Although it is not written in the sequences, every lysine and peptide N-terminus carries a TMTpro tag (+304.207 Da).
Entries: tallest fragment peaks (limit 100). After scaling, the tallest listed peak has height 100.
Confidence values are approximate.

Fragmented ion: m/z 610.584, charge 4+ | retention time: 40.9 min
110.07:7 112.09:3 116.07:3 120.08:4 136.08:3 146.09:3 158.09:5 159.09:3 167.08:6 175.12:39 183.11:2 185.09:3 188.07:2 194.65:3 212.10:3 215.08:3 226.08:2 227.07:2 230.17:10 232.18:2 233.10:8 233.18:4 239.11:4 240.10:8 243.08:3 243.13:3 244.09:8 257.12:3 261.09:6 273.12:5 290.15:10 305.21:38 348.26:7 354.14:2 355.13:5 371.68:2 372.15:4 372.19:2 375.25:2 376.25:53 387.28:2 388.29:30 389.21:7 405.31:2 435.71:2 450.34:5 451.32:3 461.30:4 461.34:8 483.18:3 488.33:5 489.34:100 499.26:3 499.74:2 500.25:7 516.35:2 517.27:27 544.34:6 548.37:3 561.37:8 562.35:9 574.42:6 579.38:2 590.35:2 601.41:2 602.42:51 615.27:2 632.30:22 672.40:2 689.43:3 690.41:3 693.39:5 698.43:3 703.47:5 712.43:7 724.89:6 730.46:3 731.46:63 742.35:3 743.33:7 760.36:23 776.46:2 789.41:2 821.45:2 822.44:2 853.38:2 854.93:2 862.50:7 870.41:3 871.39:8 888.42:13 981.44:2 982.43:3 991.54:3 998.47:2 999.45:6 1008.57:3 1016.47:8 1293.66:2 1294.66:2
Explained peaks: 175.12 -> y1, 290.15 -> y2, 389.21 -> y3, 517.27 -> y4, 632.30 -> y5, 760.36 -> y6, 888.42 -> y7, 1016.47 -> y8, 724.89 -> y9²⁺, 789.41 -> y10²⁺, 854.93 -> y11²⁺, 376.25 -> b1, 489.34 -> b2, 602.42 -> b3, 731.46 -> b4, 862.50 -> b5, 991.54 -> b6, 712.43 -> b7²⁺, 776.46 -> b8²⁺, 158.09 -> y1-NH3, 273.12 -> y2-NH3, 372.19 -> y3-NH3, 499.26 -> y4-H2O, 500.25 -> y4-NH3, 615.27 -> y5-NH3, 742.35 -> y6-H2O, 743.33 -> y6-NH3, 371.68 -> y6-H2O²⁺, 870.41 -> y7-H2O, 871.39 -> y7-NH3, 435.71 -> y7-H2O²⁺, 998.47 -> y8-H2O, 999.45 -> y8-NH3, 499.74 -> y8-H2O²⁺, 348.26 -> a1, 461.34 -> a2, 574.42 -> a3, 703.47 -> a4, 233.10 -> internal-EM-CO, 243.08 -> internal-EM-H2O, 243.13 -> internal-IE, 244.09 -> internal-QD, 257.12 -> internal-QQ, 261.09 -> internal-EM, 372.15 -> internal-QQD, 544.34 -> internal-EK-H2O, 561.37 -> internal-KQ, 562.35 -> internal-EK, 672.40 -> internal-EKQ-H2O, 689.43 -> internal-KQQ, 690.41 -> internal-EKQ, 693.39 -> internal-MEK, 821.45 -> internal-MEKQ, 822.44 -> internal-EMEK, 112.09 -> immonium R-NH3, 305.21 -> intact tag
Proposed sequence: ALIEMEKQQQDQVDR
Confidence: confident
Formula: C91[13C]14H177N25[15N]4O34S | Bond coverage: 14 of 14 | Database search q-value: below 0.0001 | Protein: Non-POU domain-containing octamer-binding protein (NONO, Q15233) | Organism: Homo sapiens | Residues whose order the peaks leave open: none

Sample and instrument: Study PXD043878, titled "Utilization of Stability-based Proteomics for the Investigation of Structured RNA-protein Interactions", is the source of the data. Origin (species): Homo sapiens. Sample details: strain: LNCaP; material: nuclear lysate. Proteins were cut into peptides with trypsin. The fragmentation method was HCD, and the measurements were made on Orbitrap Exploris 480.